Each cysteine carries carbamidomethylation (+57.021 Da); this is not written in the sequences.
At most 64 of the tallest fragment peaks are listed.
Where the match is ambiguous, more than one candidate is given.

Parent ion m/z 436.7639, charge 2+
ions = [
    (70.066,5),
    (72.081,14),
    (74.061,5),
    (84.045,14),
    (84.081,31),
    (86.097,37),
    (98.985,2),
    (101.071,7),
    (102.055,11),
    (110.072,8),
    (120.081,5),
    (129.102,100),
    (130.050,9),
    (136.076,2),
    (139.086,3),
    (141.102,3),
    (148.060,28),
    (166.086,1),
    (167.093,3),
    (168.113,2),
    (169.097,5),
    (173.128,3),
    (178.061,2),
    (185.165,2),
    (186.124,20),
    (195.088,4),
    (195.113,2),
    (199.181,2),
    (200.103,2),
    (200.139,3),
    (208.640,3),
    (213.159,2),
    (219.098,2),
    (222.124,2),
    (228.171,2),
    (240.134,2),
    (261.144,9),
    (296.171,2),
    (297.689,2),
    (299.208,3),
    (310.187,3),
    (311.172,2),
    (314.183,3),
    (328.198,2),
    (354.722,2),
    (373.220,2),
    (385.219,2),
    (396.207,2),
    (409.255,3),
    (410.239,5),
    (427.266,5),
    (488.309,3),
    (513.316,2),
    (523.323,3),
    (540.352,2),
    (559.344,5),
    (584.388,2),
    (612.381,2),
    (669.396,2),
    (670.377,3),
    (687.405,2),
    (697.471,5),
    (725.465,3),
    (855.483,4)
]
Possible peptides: {"GKQAKVLE": "99%"}
Modifications: none
Chemical formula: C38H69N11O12
Monoisotopic mass: 871.5127 Da
Mass error: +0.6 ppm
Bond coverage: 6 of 7
Precursor neutral mass: 871.513 Da
Peak annotations:
| m/z | ion |
|---|---|
| 148.060 | y1 |
| 261.144 | y2 |
| 488.309 | y4 |
| 559.344 | y5 |
| 687.405 | y6 |
| 186.124 | b2 |
| 314.183 | b3 |
| 385.219 | b4 |
| 513.316 | b5 |
| 612.381 | b6 |
| 725.465 | b7 |
| 130.050 | y1-H2O |
| 669.396 | y6-H2O |
| 670.377 | y6-NH3 |
| 168.113 | b2-H2O |
| 169.097 | b2-NH3 |
| 296.171 | b3-H2O |
| 297.689 | b6-H2O^2+ |
| 354.722 | b7-NH3^2+ |
| 584.388 | a6 |
| 697.471 | a7 |
| 299.208 | AKV internal |
| 328.198 | KQA internal |
| 427.266 | QAKV internal |
| 72.081 | imm V |
| 84.045 | imm E-H2O |
| 84.081 | imm K-NH3 |
| 86.097 | imm L/I |
| 101.071 | imm Q |
| 102.055 | imm E |

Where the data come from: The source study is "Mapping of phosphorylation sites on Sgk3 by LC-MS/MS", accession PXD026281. organism=Homo sapiens. The study maps phosphorylation sites on recombinant human Sgk3 kinase purified from two expression hosts, insect Sf9 cells and human HEK 293T cells, to check stimulation loop, turn motif and hydrophobic motif phosphorylation. Each purified protein was digested with GluC and analysed by LC-MS/MS. Sample conditions: strain: HEK 293T cells (expression host); material: purified recombinant Sgk3 protein; extract: GluC digest. Protease: Glu-C. The instrument in this experiment was Q Exactive. Fragments with a clear isotope pattern were recalculated as singly charged ions.